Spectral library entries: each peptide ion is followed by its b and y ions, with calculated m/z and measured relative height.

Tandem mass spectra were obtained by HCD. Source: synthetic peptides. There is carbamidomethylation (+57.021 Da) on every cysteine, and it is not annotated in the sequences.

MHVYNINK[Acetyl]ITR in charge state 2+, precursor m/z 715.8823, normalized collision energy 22
175.119 (Intensität 5) = y1
269.107 (Intensität 100) = b2
276.167 (Intensität 8) = y2
368.175 (Intensität 72) = b3
389.251 (Intensität 8) = y3
531.238 (Intensität 15) = b4
559.356 (Intensität 4) = y4
581.833 (Intensität 2) = y9^2
645.281 (Intensität 10) = b5
650.362 (Intensität 43) = y10^2
673.399 (Intensität 23) = y5
758.365 (Intensität 14) = b6
786.483 (Intensität 13) = y6
872.408 (Intensität 2) = b7
900.526 (Intensität 35) = y7
1042.514 (Intensität 7) = b8
1063.589 (Intensität 89) = y8
1155.598 (Intensität 8) = b9
1162.658 (Intensität 100) = y9
1256.646 (Intensität 6) = b10

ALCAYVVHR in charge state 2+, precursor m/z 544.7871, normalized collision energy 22
175.119 (Intensität 14) = y1
185.128 (Intensität 16) = b2
312.178 (Intensität 8) = y2
345.159 (Intensität 25) = b3
411.246 (Intensität 17) = y3
416.196 (Intensität 12) = b4
452.727 (Intensität 100) = y7^2
509.269 (Intensität 15) = y8^2
510.315 (Intensität 20) = y4
579.260 (Intensität 6) = b5
673.378 (Intensität 35) = y5
678.328 (Intensität 7) = b6
744.415 (Intensität 40) = y6
777.396 (Intensität 6) = b7
904.446 (Intensität 41) = y7
914.455 (Intensität 8) = b8

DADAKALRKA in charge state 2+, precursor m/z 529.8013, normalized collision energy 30
187.071 (Intensität 40) = b2
218.150 (Intensität 15) = y2
302.098 (Intensität 97) = b3
343.737 (Intensität 10) = y6^2
373.135 (Intensität 34) = b4
379.256 (Intensität 99) = y7^2
436.769 (Intensität 75) = y8^2
472.288 (Intensität 100) = y9^2
485.277 (Intensität 66) = b9^2
487.335 (Intensität 21) = y4
558.372 (Intensität 96) = y5
572.267 (Intensität 11) = b6
686.467 (Intensität 41) = y6
757.504 (Intensität 14) = y7
872.531 (Intensität 17) = y8

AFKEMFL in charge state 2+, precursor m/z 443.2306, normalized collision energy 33
132.102 (Intensität 100) = y1
219.113 (Intensität 17) = b2
279.170 (Intensität 47) = y2
347.208 (Intensität 13) = b3
476.250 (Intensität 47) = b4
607.291 (Intensität 46) = b5
667.348 (Intensität 62) = y5
754.359 (Intensität 21) = b6
814.417 (Intensität 12) = y6

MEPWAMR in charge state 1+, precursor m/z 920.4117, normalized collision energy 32
175.119 (Intensität 14) = y1
261.090 (Intensität 2) = b2
306.159 (Intensität 2) = y2
358.143 (Intensität 2) = b3
377.197 (Intensität 1) = y3
544.222 (Intensität 2) = b4
615.260 (Intensität 10) = b5
660.329 (Intensität 100) = y5
746.300 (Intensität 6) = b6

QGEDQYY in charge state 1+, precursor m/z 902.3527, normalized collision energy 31
182.081 (Intensität 32) = y1
186.087 (Intensität 55) = b2
315.130 (Intensität 32) = b3
345.145 (Intensität 30) = y2
430.157 (Intensität 100) = b4
558.215 (Intensität 23) = b5
721.279 (Intensität 12) = b6